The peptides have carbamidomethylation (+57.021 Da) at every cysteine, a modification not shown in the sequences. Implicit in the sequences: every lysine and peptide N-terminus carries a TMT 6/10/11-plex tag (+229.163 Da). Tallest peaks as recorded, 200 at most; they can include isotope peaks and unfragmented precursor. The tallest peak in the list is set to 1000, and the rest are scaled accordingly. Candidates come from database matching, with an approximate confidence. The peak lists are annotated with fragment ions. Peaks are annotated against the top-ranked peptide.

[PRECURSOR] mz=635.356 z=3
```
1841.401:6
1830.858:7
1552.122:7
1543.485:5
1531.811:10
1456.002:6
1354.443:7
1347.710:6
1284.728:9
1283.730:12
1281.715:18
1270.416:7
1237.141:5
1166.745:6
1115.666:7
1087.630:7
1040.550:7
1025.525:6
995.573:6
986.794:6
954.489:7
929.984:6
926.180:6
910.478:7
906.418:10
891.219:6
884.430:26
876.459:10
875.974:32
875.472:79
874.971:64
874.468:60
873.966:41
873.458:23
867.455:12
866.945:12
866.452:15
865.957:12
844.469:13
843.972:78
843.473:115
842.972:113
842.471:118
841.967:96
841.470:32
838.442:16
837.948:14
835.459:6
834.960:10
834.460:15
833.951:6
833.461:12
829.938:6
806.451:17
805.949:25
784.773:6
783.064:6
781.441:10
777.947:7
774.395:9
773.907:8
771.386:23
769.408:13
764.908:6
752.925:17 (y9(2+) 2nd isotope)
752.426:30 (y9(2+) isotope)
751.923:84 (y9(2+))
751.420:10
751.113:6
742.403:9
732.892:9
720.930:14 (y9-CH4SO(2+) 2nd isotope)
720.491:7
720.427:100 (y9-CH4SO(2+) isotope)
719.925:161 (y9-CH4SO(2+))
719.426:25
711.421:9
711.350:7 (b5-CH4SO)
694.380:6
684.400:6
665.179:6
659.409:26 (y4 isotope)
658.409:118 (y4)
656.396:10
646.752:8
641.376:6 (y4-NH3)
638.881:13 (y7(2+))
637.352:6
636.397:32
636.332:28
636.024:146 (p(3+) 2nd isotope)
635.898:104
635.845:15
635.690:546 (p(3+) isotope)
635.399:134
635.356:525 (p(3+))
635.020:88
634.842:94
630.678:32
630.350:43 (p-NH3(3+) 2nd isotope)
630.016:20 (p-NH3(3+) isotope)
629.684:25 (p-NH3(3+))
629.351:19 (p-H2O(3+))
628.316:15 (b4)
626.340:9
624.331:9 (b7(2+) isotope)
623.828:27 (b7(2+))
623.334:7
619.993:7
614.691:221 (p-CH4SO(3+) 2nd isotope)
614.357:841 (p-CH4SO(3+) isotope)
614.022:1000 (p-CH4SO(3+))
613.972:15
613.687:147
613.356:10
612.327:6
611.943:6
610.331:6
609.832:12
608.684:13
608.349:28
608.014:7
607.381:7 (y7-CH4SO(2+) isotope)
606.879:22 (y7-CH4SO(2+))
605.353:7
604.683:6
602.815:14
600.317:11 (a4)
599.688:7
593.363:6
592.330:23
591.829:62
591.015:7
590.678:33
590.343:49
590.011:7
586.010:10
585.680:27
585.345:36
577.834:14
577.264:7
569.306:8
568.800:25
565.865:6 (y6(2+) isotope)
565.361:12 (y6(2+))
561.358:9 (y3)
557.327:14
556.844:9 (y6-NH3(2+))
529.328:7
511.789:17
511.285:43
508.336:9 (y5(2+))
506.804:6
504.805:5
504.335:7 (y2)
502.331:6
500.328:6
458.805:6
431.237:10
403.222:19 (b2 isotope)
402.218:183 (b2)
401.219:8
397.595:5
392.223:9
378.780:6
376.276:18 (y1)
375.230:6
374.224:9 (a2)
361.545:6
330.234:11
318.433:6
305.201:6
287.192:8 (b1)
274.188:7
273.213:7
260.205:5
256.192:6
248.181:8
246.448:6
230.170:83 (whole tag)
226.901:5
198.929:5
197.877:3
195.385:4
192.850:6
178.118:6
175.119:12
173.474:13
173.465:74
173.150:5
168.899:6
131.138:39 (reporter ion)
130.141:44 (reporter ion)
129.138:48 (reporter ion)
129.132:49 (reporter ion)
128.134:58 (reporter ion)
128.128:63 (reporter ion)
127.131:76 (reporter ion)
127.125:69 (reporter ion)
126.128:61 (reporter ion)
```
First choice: GDPEM(ox)NKPGQK, 99%
Mods: oxidation on M5; Explained intensity: 62%; Backbone bonds with an ion: 9 of 10; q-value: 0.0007; Source protein: PARP-type domain-containing protein (CTHT_0014560, G0S1R7); Residues: 111-121

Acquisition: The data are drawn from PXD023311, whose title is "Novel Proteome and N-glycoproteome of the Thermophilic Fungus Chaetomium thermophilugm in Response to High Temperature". Sample origin: Thermochaetoides thermophila. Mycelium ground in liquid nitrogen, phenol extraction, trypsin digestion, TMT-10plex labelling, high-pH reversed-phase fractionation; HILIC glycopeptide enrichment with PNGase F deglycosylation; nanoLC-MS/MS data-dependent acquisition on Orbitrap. Peptides were produced with trypsin as the protease. Spectra from Q Exactive Plus, fragmentation method HCD.